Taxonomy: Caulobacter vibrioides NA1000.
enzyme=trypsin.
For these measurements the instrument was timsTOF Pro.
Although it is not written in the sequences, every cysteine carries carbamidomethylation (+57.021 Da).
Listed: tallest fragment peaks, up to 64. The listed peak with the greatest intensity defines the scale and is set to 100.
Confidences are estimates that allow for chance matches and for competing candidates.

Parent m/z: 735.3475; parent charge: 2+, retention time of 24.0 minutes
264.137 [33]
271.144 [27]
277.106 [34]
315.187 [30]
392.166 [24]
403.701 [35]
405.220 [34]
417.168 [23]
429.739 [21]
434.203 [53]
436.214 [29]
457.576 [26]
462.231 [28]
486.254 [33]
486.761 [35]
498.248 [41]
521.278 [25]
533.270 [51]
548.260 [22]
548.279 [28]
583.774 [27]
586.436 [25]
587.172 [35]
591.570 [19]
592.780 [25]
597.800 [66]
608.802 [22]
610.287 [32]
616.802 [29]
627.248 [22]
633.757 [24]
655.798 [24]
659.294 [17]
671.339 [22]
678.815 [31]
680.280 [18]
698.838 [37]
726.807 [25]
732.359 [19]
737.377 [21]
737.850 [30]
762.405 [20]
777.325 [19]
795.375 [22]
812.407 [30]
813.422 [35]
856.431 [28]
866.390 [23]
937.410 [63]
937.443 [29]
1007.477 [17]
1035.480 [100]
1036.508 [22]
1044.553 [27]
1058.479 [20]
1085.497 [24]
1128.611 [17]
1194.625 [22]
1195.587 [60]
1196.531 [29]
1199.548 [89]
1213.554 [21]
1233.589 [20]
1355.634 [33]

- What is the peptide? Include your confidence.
  #1 AAQYVAAHPGEVCP	99%

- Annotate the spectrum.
  - 866.390: y8
- 937.410: y9
- 1036.508: y10
- 1199.548: y11
- 271.144: b3
- 434.203: b4
- 533.270: b5
- 812.407: b8
- 548.260: b11^2+
- 597.800: b12^2+
- 777.325: y7-H2O
- 655.798: y12-NH3^2+
- 795.375: b8-NH3

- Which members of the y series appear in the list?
  y8, y9, y10 and y11.